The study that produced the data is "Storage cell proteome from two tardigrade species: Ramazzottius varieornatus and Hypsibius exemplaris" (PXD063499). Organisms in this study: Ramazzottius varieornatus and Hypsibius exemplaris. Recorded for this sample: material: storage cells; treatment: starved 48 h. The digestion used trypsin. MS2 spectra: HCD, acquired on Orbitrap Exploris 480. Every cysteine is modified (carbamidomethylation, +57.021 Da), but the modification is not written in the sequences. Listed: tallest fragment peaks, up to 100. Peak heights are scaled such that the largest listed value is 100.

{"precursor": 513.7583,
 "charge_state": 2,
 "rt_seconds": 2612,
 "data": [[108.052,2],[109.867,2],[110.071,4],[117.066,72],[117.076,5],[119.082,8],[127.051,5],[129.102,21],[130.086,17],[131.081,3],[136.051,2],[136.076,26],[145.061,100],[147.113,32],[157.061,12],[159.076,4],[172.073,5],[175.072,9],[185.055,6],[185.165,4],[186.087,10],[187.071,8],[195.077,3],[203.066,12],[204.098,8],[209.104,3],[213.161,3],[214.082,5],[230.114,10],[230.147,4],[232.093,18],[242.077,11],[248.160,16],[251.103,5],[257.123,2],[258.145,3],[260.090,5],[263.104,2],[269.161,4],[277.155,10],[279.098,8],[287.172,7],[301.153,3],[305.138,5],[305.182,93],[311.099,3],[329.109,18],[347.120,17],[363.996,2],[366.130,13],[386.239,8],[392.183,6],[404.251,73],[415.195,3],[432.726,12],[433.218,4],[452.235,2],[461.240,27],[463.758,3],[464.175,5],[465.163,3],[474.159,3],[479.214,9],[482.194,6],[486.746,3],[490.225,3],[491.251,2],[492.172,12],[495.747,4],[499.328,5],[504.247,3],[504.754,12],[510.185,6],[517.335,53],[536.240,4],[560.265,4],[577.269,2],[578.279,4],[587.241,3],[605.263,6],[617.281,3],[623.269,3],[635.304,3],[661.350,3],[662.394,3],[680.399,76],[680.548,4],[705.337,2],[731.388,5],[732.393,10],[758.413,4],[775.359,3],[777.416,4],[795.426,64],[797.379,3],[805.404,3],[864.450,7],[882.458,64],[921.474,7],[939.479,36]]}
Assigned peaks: 117.066 a2; 127.051 b2-H2O; 129.102 y1-H2O; 130.086 y1-NH3; 131.081 int(GT-CO); 136.076 imm Y; 145.061 b2; 147.113 y1; 159.076 int(GT); 175.072 int(SD-CO); 185.055 int(SD-H2O); 185.165 int(LV-CO); 203.066 int(SD); 204.098 a3; 213.161 int(LV); 214.082 b3-H2O; 230.147 y2-H2O; 232.093 b3; 242.077 int(GSD-H2O); 248.160 y2; 251.103 int(DY-CO); 258.145 int(VGT); 260.090 int(GSD); 277.155 int(YL); 279.098 int(DY); 287.172 y3-H2O; 305.182 y3; 329.109 b4-H2O; 347.120 b4; 366.130 int(SDY); 386.239 y4-H2O; 392.183 int(DYL); 404.251 y4; 432.726 y8-H2O++; 433.218 y8-NH3++; 461.240 y9-H2O++; 479.214 int(SDYL); 491.251 int(DYLV); 492.172 b5-H2O; 499.328 y5-H2O; 504.754 precursor-H2O++; 510.185 b5; 517.335 y5; 605.263 b6-H2O; 623.269 b6; 662.394 y6-H2O; 680.399 y6; 777.416 y7-H2O; 795.426 y7; 864.450 y8-H2O; 882.458 y8; 921.474 y9-H2O; 939.479 y9
Rank 1: SGSDYLVGTK (confidence 99%)
Elemental formula: C44H71N11O17
Mass error: -0.9 ppm
Backbone bonds with an ion: 9 of 9
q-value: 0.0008
From protein: glutathione transferase (RvY_10057-1, A0A1D1VBI5)
Organism: Ramazzottius varieornatus
Neutral mass: 1025.502 Da